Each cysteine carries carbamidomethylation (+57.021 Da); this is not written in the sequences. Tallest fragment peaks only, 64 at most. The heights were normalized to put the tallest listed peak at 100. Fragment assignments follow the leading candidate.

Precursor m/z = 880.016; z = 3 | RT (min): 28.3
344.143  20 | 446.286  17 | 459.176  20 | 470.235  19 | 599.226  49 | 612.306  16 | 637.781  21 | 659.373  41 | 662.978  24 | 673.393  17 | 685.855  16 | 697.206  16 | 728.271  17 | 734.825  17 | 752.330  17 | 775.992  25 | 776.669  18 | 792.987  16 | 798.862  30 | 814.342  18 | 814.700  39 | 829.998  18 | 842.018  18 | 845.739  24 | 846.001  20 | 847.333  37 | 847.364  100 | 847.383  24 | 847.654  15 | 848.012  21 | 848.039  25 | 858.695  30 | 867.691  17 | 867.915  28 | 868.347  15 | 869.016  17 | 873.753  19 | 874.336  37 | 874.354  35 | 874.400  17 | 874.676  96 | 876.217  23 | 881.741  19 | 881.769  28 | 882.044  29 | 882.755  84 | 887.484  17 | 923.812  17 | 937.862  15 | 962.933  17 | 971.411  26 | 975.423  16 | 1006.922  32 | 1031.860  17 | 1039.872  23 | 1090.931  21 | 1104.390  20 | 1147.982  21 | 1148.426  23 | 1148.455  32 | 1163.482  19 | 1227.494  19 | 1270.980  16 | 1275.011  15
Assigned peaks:
- 344.143: b3
- 459.176: b4
- 599.226: b6-H3PO4
- 659.373: y6
- 685.855: y13-H3PO4++
- 697.206: b6
- 728.271: b7-H3PO4
- 734.825: y13++
- 798.862: y14++
- 847.364: parent-H3PO4+++
- 874.336: parent-NH3+++
- 874.676: parent-NH3+++ iso1
- 887.484: y8
- 971.411: y17++
- 1006.922: y18++
- 1039.872: b18++
- 1104.390: b19++
- 1163.482: y21-H3PO4++
ID: VDEDS(+79.97)AEDTQS(+79.97)NDGKEVVEVGQK, probable
Bond coverage: 10 of 22 | From protein: STE20-like serine/threonine-protein kinase (SLK, Q9H2G2) | Residues: 561-583 | Protein's organism: Homo sapiens | Precursor neutral mass: 2637.026 Da

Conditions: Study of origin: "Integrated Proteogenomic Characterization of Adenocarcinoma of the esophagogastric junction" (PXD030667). Source organism: Homo sapiens. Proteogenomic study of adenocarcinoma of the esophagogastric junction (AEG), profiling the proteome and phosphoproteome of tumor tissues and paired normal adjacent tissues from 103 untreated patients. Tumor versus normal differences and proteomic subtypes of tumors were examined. The protein sample was treated with trypsin for digestion. Source instrument: autoflex.